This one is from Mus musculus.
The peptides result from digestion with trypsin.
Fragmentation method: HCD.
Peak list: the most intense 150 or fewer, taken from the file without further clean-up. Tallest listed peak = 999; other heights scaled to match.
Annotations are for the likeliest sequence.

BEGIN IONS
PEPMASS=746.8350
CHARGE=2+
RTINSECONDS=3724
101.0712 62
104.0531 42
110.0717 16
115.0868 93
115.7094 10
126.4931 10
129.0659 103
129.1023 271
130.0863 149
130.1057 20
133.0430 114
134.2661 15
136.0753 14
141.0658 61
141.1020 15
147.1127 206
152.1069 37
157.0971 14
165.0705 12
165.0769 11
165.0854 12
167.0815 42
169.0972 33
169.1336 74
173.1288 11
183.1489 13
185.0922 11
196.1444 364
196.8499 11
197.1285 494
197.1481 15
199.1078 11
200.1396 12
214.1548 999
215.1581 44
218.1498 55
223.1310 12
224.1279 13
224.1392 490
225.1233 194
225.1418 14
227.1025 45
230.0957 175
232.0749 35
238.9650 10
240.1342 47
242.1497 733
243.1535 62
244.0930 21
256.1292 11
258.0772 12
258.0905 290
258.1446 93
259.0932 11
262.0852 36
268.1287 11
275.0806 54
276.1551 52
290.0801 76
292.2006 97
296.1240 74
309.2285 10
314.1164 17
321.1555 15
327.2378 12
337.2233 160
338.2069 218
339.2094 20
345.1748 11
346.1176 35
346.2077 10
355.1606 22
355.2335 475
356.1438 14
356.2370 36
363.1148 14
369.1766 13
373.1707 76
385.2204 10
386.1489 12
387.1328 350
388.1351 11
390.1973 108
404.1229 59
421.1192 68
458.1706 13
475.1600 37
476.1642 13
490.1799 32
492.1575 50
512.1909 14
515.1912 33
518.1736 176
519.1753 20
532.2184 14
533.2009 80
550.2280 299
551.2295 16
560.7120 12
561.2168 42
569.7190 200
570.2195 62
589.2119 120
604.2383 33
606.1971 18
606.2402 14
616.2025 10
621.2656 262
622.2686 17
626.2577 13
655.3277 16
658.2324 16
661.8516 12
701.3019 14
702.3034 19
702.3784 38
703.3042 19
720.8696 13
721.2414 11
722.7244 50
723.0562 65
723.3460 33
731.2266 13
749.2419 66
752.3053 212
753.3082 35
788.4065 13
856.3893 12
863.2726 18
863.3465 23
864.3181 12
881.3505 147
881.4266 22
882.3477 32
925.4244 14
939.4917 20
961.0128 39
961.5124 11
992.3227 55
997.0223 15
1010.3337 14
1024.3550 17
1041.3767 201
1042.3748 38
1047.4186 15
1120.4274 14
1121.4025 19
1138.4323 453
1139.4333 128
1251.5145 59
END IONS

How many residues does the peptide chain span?
12 amino acid residues.

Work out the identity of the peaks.
147.1127 = y1+ +K | 276.1551 = y2+ +E | 390.1973 = y3+ +N | 550.2280 = y4+ +C[+57.0215] | 621.2656 = y5+ +A | 752.3053 = y6+ +M | 881.3505 = y7+ +E | 1041.3767 = y8+ +C[+57.0215] | 1138.4323 = y9+ +P | 569.7190 = y9++ | 1251.5145 = y10+ +L | 626.2577 = y10++ | 242.1497 = b2+ +QL | 355.2335 = b3+ +L | 129.1023 = y1-H2O+ | 130.0863 = y1-NH3+ | 258.1446 = y2-H2O+ | 373.1707 = y3-NH3+ | 532.2184 = y4-H2O+ | 533.2009 = y4-NH3+ | 604.2383 = y5-NH3+ | 864.3181 = y7-NH3+ | 1024.3550 = y8-NH3+ | 512.1909 = y8-H2O++ | 1120.4274 = y9-H2O+ | 1121.4025 = y9-NH3+ | 560.7120 = y9-H2O++ | 224.1392 = b2-H2O+ | 225.1233 = b2-NH3+ | 337.2233 = b3-H2O+ | 338.2069 = b3-NH3+ | 723.3460 = b6-H2O+ | 925.4244 = b8-H2O+ | 101.0712 = a1+ | 214.1548 = a2+ | 327.2378 = a3+ | 230.0957 = internal PC[+57.0215]-CO | 232.0749 = internal AC[+57.0215] | 244.0930 = internal NE | 258.0905 = internal PC[+57.0215] | 262.0852 = internal C[+57.0215]E-CO | 275.0806 = internal C[+57.0215]N | 290.0801 = internal C[+57.0215]E | 346.1176 = internal AC[+57.0215]N | 363.1148 = internal MAC[+57.0215] | 387.1328 = internal PC[+57.0215]E | 404.1229 = internal C[+57.0215]NE | 421.1192 = internal C[+57.0215]EM | 475.1600 = internal AC[+57.0215]NE | 492.1575 = internal C[+57.0215]EMA | 518.1736 = internal PC[+57.0215]EM | 589.2119 = internal PC[+57.0215]EMA | 749.2419 = internal PC[+57.0215]EMAC[+57.0215] | 104.0531 = immonium M | 133.0430 = immonium C(cam) | 130.1057 = y1-H2O+ isotope | 215.1581 = a2+ isotope | 225.1418 = b2-H2O+ isotope | 243.1535 = b2+ isotope | 259.0932 = internal PC[+57.0215] isotope | 339.2094 = b3-NH3+ isotope | 356.2370 = b3+ isotope | 388.1351 = internal PC[+57.0215]E isotope | 476.1642 = internal AC[+57.0215]NE isotope | 519.1753 = internal PC[+57.0215]EM isotope | 551.2295 = y4+ isotope | 570.2195 = y9++ isotope | 622.2686 = y5+ isotope | 753.3082 = y6+ isotope | 882.3477 = y7+ isotope | 1042.3748 = y8+ isotope | 1139.4333 = y9+ isotope

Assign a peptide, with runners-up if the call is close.
QLLPC[+57.0215]EMAC[+57.0215]NEK (prob. 99%)

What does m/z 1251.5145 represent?
The signal at m/z 1251.5145 is annotated y10+: the last 10 residues (LPCEMACNEK), charge 1+.

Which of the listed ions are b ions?
b2 and b3.

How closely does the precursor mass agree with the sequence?
The error is +2.3 ppm relative to the theoretical m/z of 746.8333.

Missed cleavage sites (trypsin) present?
No missed sites.